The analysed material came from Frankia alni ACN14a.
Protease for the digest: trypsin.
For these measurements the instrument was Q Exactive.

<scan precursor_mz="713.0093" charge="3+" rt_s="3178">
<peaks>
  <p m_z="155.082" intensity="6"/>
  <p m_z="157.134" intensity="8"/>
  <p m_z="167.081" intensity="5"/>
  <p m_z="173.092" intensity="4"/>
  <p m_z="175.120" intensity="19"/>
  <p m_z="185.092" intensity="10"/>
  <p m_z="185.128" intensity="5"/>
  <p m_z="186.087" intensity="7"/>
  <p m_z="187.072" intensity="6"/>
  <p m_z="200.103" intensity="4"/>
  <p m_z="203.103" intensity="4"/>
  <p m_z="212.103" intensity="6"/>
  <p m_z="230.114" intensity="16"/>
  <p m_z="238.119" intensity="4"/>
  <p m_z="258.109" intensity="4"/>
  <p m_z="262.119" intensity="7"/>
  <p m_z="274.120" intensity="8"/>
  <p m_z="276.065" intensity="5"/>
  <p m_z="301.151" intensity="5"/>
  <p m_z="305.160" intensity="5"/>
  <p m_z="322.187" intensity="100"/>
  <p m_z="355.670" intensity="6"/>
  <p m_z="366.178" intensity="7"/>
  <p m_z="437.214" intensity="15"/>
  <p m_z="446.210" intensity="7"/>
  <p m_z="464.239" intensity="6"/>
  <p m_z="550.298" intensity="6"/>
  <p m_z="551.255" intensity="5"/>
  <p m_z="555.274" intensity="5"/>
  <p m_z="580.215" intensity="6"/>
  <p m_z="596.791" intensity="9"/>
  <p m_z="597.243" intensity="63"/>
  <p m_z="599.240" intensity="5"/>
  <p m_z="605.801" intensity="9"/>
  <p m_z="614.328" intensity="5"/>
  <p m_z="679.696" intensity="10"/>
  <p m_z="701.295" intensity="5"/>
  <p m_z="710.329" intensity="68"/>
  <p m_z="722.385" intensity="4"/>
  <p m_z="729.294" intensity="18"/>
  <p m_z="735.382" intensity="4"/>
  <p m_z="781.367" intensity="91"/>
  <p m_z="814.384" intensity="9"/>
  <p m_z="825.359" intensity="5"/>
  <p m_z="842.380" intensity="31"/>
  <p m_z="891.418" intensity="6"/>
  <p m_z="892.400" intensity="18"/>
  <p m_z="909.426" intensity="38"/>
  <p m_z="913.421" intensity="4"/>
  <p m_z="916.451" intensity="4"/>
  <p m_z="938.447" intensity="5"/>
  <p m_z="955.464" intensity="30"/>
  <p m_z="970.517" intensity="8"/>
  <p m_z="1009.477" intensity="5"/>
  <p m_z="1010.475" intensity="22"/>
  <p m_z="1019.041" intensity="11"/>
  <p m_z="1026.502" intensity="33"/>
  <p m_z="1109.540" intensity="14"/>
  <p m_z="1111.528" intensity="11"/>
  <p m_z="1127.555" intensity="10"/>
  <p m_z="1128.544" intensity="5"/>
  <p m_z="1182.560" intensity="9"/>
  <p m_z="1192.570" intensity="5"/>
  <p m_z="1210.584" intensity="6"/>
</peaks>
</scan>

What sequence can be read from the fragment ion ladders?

Precursor at m/z 713.0093 and 3+, hence neutral mass 2136.006 Da.

y ions in order from the C-terminus, measured from water plus a proton (19.018):
y1 175.120: +156.102 = R
y2 322.187: +147.067 = F
y3 437.214: +115.027 = D
y4 597.243: +160.029 = C(+57.02)
y5 710.329: +113.086 = L/I
y6 781.367: +71.038 = A
y7 909.426: +128.059 = Q
y8 1010.475: +101.049 = T
y9 1111.528: +101.053 = T
y10 1182.560: +71.032 = A
Last y ion to MH+: 954.45 = an unread stretch

For the b series, read from the N-terminus and start from a proton (1.007):
b? 729.294: +728.287 = an unread stretch
b? 842.380: +113.086 = L/I
b? 955.464: +113.084 = L/I
b? 1026.502: +71.038 = A
b? 1127.555: +101.053 = T

The steps fix {728.287}LLATTQALC[+57.0215]DFR, where a mass stands for residues that they leave open. L is written for L/I.

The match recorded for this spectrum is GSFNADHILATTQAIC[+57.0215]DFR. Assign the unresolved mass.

728.287: GSFNADH, 728.288 by calculation
The peptide's calculated mass is 2136.006 Da.

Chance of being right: 0.99
Peak annotations:
- y1, 175.120
- y2, 322.187
- y3, 437.214
- y4, 597.243
- y5, 710.329
- y5++, 355.670
- y6, 781.367
- y7, 909.426
- y8, 1010.475
- y9, 1111.528
- y10, 1182.560
- b7, 729.294
- b8, 842.380
- b9, 955.464
- b10, 1026.502
- b11, 1127.555
- y2-NH3, 305.160
- y4-NH3, 580.215
- y7-H2O, 891.418
- y7-NH3, 892.400
- y7-H2O++, 446.210
- b3-H2O, 274.120
- b8-NH3, 825.359
- b10-NH3, 1009.477
- b11-H2O, 1109.540
- b11-H2O++, 555.274
- b12-H2O, 1210.584
- b12-H2O++, 605.801
- a8, 814.384
- int. AT-H2O, 155.082
- int. LA-CO, 157.134
- int. AT, 173.092
- int. TT-H2O, 185.092
- int. LA, 185.128
- int. NA, 186.087
- int. AD, 187.072
- int. QA, 200.103
- int. TT, 203.103
- int. TQ-H2O, 212.103
- int. TQ, 230.114
- int. FN, 262.119
- int. C[+57.0215]D, 276.065
- int. TQA, 301.151
- int. DHI, 366.178